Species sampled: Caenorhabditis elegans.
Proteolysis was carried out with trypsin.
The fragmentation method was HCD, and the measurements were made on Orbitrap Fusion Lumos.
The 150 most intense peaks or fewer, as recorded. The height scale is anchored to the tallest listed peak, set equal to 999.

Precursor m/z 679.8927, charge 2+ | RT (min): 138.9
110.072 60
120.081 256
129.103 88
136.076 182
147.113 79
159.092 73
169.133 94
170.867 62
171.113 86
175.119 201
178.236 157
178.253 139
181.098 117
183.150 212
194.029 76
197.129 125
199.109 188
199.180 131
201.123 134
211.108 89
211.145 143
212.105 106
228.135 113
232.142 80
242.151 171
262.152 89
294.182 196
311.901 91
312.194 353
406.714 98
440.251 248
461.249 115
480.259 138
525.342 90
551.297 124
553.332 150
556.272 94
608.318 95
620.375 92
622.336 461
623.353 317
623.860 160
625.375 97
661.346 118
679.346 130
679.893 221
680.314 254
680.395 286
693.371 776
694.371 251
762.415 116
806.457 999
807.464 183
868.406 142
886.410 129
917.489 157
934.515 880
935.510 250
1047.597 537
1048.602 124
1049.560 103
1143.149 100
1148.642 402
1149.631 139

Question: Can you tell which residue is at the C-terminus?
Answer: R = arginine.

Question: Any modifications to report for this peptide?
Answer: No reportable modification.

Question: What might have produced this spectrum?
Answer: {"LPTLQLAAAFASR": "99%"}

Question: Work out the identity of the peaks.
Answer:
  175.12 y1
  262.15 y2
  480.26 y4
  551.30 y5
  622.34 y6
  693.37 y7
  806.46 y8
  934.52 y9
  1047.60 y10
  1148.64 y11
  623.35 y12^2
  211.15 b2
  312.19 b3
  553.33 b5
  917.49 y9-NH3
  294.18 b3-H2O
  183.15 a2
  525.34 a5
  679.89 prec^2
  171.11 internal PT-CO
  181.10 internal PT-H2O
  199.11 internal PT
  242.15 internal LQ
  440.25 internal PTLQ
  120.08 imm F
  623.86 y12^2 iso1
  680.40 prec^2 iso1
  694.37 y7 iso1
  807.46 y8 iso1
  1048.60 y10 iso1

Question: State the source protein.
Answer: DIOX_N domain-containing protein (lin-40, O61907), residues 410 to 422.

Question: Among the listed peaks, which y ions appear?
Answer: y1, y2, y4, y5, y6, y7, y8, y9, y10, y11 and y12.

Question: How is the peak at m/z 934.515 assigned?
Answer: m/z 934.515 is y9: the last 9 residues (QLAAAFASR), charge 1+.

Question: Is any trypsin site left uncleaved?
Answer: No missed cleavages.